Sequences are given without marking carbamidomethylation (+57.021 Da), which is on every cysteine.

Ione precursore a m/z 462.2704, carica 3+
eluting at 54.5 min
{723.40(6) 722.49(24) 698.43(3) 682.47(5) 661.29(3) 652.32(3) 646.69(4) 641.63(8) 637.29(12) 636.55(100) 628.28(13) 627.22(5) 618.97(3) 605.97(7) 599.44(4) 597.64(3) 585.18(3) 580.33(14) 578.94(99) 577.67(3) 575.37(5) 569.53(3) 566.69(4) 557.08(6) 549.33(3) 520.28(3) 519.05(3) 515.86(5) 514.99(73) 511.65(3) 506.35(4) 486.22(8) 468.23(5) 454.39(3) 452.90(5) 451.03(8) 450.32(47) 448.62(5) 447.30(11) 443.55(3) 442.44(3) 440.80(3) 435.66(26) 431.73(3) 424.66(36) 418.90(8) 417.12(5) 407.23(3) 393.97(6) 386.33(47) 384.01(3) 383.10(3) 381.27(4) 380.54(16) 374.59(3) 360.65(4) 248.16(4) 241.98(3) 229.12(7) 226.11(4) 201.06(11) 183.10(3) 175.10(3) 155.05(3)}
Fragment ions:
175.10	y1
201.06	a2
229.12	b2
380.54	y9-H2O+++ or y9-NH3+++
386.33	y9+++
424.66	y10+++
450.32	y7++
486.22	b4
514.99	y8++
578.94	y9++
599.44	b5
636.55	y10++
698.43	b6
Interpretation: IDKELVNRIER [secure]
Modifications: none | Theoretical neutral mass: 1383.7834 Da | Mass error: +4.3 ppm | Backbone bonds with an ion: 7 of 10 | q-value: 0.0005 | Species: Canis lupus | Measured neutral mass: 1383.789 Da | Residues whose order the peaks leave open: N7-E10

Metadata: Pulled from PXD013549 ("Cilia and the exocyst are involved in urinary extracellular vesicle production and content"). Sample from Canis lupus familiaris. The sample: strain: MDCK; material: extracellular vesicles from conditioned medium; medium: MEM with 5% exosome-depleted FBS; extract: ultracentrifugation pellet, tryptic digest. The digesting enzyme was trypsin. The experiment used LTQ Orbitrap Elite as its mass spectrometer. Expect fragment mass errors of up to 0.5 m/z.